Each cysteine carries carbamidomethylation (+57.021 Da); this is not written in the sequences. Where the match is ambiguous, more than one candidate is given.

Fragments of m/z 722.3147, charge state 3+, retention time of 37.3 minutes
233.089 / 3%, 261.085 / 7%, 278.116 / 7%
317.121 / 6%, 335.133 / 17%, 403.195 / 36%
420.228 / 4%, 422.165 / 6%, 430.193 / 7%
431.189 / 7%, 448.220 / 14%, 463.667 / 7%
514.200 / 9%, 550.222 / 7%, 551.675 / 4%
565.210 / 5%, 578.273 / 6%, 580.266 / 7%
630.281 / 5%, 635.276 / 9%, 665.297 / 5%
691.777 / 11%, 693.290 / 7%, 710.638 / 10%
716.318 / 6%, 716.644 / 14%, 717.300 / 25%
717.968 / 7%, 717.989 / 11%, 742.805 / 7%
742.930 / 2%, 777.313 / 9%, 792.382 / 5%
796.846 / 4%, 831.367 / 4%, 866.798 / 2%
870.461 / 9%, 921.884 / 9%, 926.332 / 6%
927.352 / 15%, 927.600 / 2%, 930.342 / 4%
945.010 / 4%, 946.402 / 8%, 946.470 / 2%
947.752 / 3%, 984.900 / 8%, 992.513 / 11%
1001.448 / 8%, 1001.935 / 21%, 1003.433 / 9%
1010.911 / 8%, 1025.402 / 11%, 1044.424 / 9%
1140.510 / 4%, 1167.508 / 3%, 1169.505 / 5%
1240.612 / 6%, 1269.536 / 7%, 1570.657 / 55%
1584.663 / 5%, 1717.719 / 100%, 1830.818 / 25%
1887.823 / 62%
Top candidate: YNGLFSTNDKVSCEQCDK 99%
PTMs: only the fixed ones
Chemical formula: C89H137N25O34S2
Calculated mass: 2163.9201 Da
Precursor mass error: +1.0 ppm
Matched intensity: 55%
Bond coverage: 10 of 17
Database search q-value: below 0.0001
Residues the ladder does not order: S6-T7, N8-K10, S12-E14, C16-K18
Explained peaks: [(261.09, "b2-NH3"), (278.12, "b2"), (317.12, "b3-H2O"), (335.13, "b3"), (422.17, "y3"), (431.19, "b4-NH3"), (448.22, "b4"), (463.67, "y7++"), (550.22, "y4"), (665.30, "b6-NH3"), (691.78, "y11++"), (716.32, "precursor-H2O+++"), (716.64, "precursor-NH3+++"), (777.31, "y13-NH3++"), (926.33, "y7"), (1001.45, "y17++"), (1025.40, "y8"), (1140.51, "b10"), (1570.66, "y13"), (1717.72, "y14"), (1830.82, "y15"), (1887.82, "y16")]

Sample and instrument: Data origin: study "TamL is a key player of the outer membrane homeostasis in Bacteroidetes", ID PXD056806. Organism(s): Flavobacterium johnsoniae. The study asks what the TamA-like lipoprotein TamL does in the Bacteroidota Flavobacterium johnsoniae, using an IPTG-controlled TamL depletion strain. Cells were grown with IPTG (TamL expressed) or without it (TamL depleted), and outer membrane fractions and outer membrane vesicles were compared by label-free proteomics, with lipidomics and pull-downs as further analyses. Sample details: medium: CYE medium. Peptides were generated by digestion with trypsin. The instrument in this experiment was timsTOF Pro.